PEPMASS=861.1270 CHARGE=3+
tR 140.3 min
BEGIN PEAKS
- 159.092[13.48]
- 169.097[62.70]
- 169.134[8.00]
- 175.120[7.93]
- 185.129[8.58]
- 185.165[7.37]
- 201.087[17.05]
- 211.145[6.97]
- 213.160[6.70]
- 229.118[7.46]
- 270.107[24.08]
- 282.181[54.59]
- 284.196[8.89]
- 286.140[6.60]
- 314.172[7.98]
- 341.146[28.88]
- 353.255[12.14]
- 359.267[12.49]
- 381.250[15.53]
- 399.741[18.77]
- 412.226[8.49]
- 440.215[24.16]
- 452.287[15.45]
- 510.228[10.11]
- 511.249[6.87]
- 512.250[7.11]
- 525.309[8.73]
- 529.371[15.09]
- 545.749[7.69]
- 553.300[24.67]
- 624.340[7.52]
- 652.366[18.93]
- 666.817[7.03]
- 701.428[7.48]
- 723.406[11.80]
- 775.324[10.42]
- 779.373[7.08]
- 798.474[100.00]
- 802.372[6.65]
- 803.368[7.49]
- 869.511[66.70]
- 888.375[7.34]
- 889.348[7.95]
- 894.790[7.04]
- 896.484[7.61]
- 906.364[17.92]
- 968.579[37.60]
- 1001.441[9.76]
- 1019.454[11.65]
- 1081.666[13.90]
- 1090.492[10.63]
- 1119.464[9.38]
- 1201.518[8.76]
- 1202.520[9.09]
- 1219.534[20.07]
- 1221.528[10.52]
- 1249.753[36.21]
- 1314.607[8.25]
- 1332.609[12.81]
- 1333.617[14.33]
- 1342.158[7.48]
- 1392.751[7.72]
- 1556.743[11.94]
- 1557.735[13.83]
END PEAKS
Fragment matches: 159.092 imm W | 169.097 internal-PA | 185.129 internal-LA | 185.165 internal-LV-CO | 201.087 internal-AE | 211.145 internal-LP | 213.160 internal-LV | 270.107 internal-PGD | 282.181 internal-LPA | 284.196 internal-ALV | 286.140 internal-DAV | 314.172 internal-LAE | 341.146 internal-APGD | 359.267 y3 | 381.250 internal-PALV | 399.741 y8++ | 440.215 internal-PGDAV | 452.287 internal-PALVA | 529.371 y5 | 553.300 internal-PGDAVL | 701.428 y7 | 775.324 b7 | 798.474 y8 | 869.511 y9 | 906.364 b8 | 968.579 y10 | 1001.441 b9-H2O | 1019.454 b9 | 1081.666 y11 | 1090.492 b10 | 1201.518 b11-H2O | 1202.520 b11-H2O 13C | 1219.534 b11 | 1249.753 y13 | 1314.607 b12-H2O | 1332.609 b12 | 1333.617 b12 13C
Best match: WTETGAEMLAELPALVAPGDAVLVK
Estimated confidence: 0.99
Elemental formula: C117H189N27O36S
Intensity explained: 76%
Bonds covered: 13 of 24
Precursor neutral mass: 2580.359 Da

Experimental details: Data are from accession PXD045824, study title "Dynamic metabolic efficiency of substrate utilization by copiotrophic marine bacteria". Organisms in this study: Alteromonas macleodii and Ruegeria pomeroyi DSS-3. Recorded for this sample: strain: DSS-3; material: cells; medium: glucose + acetate. Digestion enzyme: trypsin. The data come from Orbitrap Fusion.